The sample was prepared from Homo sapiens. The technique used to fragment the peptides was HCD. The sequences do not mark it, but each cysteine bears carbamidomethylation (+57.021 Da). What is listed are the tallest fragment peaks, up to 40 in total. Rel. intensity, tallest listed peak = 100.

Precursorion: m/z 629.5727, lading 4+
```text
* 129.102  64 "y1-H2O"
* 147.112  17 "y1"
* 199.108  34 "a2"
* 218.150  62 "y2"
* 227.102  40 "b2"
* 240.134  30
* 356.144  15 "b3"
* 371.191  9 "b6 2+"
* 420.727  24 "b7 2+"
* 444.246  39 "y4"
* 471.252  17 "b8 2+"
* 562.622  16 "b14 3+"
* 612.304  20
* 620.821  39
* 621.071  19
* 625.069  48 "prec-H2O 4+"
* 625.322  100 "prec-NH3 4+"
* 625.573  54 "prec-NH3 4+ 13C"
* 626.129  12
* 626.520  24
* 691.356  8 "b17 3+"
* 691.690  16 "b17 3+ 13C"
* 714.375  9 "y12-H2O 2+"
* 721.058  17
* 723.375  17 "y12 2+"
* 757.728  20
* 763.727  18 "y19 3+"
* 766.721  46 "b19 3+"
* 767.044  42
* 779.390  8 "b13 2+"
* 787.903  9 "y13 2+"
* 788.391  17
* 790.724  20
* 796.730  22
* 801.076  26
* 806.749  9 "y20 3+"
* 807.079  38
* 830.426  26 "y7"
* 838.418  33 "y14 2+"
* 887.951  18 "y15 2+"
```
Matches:
* PEEKKEVTEEEKTKEEKPEAK, 0.99
Formula: C107H179N27O42; Monoisotopic mass: 2514.2701 Da; Backbone bonds with an ion: 12 of 20; From protein: Histone deacetylase 1 (HDAC1, Q13547); Protein positions: 453-473; Order taken from the database: K4-E6, E10-T13, E15-K17, P18-E19